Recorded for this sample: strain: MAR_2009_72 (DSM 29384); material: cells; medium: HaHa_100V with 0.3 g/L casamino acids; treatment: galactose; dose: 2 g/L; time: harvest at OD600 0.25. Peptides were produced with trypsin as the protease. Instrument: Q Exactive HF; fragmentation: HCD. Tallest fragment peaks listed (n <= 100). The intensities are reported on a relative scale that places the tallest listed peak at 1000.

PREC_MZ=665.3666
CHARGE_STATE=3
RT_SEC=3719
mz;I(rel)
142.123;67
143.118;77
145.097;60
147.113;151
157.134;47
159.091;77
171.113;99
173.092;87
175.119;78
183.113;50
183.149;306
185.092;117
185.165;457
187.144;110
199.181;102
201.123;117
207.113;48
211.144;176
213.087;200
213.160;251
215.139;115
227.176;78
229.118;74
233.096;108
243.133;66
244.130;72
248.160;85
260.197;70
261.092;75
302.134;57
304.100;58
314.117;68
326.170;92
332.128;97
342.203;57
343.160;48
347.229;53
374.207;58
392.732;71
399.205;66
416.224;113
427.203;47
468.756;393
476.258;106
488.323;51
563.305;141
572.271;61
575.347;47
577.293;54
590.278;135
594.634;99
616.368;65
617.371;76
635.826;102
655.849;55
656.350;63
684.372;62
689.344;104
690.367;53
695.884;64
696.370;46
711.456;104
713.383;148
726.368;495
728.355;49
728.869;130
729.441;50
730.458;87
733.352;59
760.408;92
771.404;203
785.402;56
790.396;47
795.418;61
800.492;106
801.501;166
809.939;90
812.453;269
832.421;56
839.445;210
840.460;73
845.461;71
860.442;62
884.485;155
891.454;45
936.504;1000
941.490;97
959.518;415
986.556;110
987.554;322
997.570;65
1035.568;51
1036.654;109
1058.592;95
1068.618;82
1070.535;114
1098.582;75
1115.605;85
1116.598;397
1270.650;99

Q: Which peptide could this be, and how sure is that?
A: ILDKNEVFVPLYSEVTK [99%]

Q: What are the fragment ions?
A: 936.504 (y8); 726.368 (y6); 959.518 (b8); 468.756 (y8^2); 812.453 (b7); 839.445 (y7); 147.113 (y1); 713.383 (b6); 563.305 (y5); 590.278 (int. PLYSE); 199.181 (a2); 1058.592 (b9); 248.160 (y2); 227.176 (b2); 795.418 (b7-NH3); 374.207 (int. PLY); 342.203 (b3); 347.229 (y3); 1035.568 (y9); 343.160 (int. NEV)

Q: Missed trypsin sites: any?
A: 1, located after K4.

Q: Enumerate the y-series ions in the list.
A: y1, y2, y3, y5, y6, y7, y8 and y9.

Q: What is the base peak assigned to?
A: m/z 936.504 is identified as y8, representing the last 8 residues (PLYSEVTK), charge 1+.